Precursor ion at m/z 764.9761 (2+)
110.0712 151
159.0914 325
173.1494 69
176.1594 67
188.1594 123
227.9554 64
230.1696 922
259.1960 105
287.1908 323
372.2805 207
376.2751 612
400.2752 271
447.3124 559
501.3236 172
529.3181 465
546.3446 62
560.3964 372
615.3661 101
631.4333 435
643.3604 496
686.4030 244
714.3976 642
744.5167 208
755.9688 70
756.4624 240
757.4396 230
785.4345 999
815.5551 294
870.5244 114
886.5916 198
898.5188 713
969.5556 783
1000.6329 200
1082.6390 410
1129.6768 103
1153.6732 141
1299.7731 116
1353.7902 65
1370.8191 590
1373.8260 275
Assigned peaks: y1 +K[TMT6plex] 376.2751; y2 +A 447.3124; y3 +L 560.3964; y4 +A 631.4333; y5 +L 744.5167; y6 +A 815.5551; y7 +A 886.5916; y8 +N 1000.6329; y9 +E 1129.6768; b1 +[TMT6plex]-G 287.1908; b2 +L 400.2752; b3 +E 529.3181; b4 +N 643.3604; b5 +A 714.3976; b6 +A 785.4345; b7 +L 898.5188; b8 +A 969.5556; b9 +L 1082.6390; b10 +A 1153.6732; a1 259.1960; a2 372.2805; a3 501.3236; a4 615.3661; a5 686.4030; a6 757.4396; a7 870.5244; prec-H2O++ 755.9688; prec-NH3++ 756.4624; cleaved tag 230.1696
Putative peptide: [TMT6plex]-GLENAALALAK[TMT6plex]
Confidence in the match: 99%
Chemical formula: C63[13C]8H123N15[15N]2O19
Calculated mass: 1527.9390 Da
Explained intensity: 85%
Cleavages seen: 10 of 10
Neutral mass: 1527.938 Da
Residues whose order the peaks leave open: none

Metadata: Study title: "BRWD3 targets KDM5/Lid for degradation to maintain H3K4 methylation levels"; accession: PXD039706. The sample was taken from Drosophila melanogaster. Proteolysis was carried out with trypsin. MS instrument: Orbitrap Fusion | fragmentation: HCD.